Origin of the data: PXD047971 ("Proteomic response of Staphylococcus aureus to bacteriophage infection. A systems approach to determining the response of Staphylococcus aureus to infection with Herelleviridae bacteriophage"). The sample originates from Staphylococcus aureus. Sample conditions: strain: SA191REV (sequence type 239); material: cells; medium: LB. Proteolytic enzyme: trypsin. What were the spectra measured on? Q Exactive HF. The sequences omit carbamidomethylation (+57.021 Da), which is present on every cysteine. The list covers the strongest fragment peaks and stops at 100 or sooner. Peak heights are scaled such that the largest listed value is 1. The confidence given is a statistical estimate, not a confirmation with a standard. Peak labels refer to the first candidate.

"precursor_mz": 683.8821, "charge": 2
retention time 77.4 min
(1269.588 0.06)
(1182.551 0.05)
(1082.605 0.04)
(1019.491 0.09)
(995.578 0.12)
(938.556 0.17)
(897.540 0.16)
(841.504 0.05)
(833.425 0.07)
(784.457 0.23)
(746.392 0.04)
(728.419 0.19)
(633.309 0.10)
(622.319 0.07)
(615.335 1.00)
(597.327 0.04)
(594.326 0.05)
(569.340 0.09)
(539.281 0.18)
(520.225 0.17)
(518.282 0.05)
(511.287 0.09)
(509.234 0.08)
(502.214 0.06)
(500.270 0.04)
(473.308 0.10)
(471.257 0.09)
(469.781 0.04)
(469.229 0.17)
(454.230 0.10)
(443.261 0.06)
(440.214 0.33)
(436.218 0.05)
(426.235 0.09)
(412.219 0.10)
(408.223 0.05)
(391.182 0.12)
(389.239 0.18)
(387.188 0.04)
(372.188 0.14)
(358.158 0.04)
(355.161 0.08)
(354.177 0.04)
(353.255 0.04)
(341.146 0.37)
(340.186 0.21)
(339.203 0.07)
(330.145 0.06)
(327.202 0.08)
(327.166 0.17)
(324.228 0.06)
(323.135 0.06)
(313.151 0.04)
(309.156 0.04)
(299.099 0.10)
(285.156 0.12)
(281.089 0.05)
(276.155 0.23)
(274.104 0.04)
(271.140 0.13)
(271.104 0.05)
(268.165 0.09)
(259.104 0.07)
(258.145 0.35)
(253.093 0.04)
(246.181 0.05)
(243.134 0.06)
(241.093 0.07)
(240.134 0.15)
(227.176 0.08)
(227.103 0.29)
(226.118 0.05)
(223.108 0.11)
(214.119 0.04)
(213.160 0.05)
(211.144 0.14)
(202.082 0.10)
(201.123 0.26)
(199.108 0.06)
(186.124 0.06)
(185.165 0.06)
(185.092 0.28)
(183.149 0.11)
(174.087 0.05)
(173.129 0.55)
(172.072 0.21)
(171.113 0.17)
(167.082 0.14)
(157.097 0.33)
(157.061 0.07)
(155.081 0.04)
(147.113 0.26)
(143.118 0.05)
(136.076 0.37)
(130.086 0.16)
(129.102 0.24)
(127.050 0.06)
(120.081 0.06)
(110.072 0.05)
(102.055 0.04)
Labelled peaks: y1 at 147.113, y2 at 276.155, y3 at 389.239, y4 at 518.282, y5 at 615.335, y6 at 728.419, y7 at 841.504, y8 at 938.556, y8^2+ at 469.781, y9 at 995.578, y10 at 1082.605, b2 at 171.113, b3 at 285.156, b4 at 372.188, y1-H2O at 129.102, y1-NH3 at 130.086, y2-H2O at 258.145, y4-H2O at 500.270, y5-H2O at 597.327, b4-H2O at 354.177, b4-NH3 at 355.161, b6-NH3 at 509.234, b7-NH3 at 622.319, a2 at 143.118, internal-GNS-H2O at 241.093, internal-GNS at 259.104, internal-GPL at 268.165, internal-PLL at 324.228, internal-LPE at 340.186, internal-PEIE at 469.229, imm E at 102.055
Candidate peptides:
#1 IGNSGPLLPEIEK	confident, 99%
Modifications: none | Formula: C61H103N15O20 | Precursor mass error: -0.5 ppm | Matched intensity: 37% | Source protein: Aconitate hydratase A (acnA, P63433) | Cleavage: one end was not made by the enzyme | Residues the ladder does not order: I1-G2